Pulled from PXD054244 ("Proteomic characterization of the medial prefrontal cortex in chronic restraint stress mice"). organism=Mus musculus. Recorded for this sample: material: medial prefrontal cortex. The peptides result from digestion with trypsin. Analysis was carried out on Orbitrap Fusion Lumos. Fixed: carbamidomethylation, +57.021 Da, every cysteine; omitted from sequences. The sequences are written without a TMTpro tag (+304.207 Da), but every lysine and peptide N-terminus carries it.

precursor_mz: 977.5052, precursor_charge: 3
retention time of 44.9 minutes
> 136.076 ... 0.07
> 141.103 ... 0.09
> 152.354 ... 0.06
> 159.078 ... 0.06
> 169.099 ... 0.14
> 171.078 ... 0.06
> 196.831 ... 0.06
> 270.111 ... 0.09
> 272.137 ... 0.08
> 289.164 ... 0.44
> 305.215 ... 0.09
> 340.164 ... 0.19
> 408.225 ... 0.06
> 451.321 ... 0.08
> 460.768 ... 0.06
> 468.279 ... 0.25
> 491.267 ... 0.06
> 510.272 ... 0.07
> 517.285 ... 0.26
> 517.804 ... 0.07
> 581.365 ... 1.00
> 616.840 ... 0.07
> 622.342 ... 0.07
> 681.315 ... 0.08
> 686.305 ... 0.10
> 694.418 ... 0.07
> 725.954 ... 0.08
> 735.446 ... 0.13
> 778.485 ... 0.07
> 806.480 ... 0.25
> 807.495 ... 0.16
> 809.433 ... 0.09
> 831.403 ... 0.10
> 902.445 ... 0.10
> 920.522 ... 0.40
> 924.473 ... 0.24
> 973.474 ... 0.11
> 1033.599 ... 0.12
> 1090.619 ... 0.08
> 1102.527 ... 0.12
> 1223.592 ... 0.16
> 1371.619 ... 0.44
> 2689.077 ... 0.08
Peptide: YIPGANLGTSPALPGDEAAGAADLDNR
Probability: 99%
PTMs: only the fixed ones | Chemical formula: C120[13C]7H201N33[15N]2O44 | Calculated monoisotopic mass: 2929.4742 Da | Precursor error: +6.7 ppm | Cleavages seen: 14 of 26 | Source protein: Insulin receptor substrate 1 (Irs1, P35569) | Location: 489-515 | Order taken from the database: P3-G4, T9-L13, P14-D16, G20-D23, L24-D25, N26-R27
Identified fragments: b(2) (581.365), y(2) (289.164), y(14) (1371.619), b(6) (920.522), y(4) (517.285), b(1) (468.279), b(5) (806.480), int(PGAN) (340.164), y(26)-NH3²⁺ (1223.592), int(PA) (169.099), b(4) (735.446), y(11) (1102.527), b(7) (1033.599), y(10) (973.474), y(8) (831.403), y(14)²⁺ (686.305), y(9) (902.445), int(PGD) (270.111), int(PA-CO) (141.103), intact tag (305.215), y(2)-NH3 (272.137), b(8) (1090.619), a(5) (778.485), int(PGANLG) (510.272), immonium Y (136.076), int(GT) (159.078)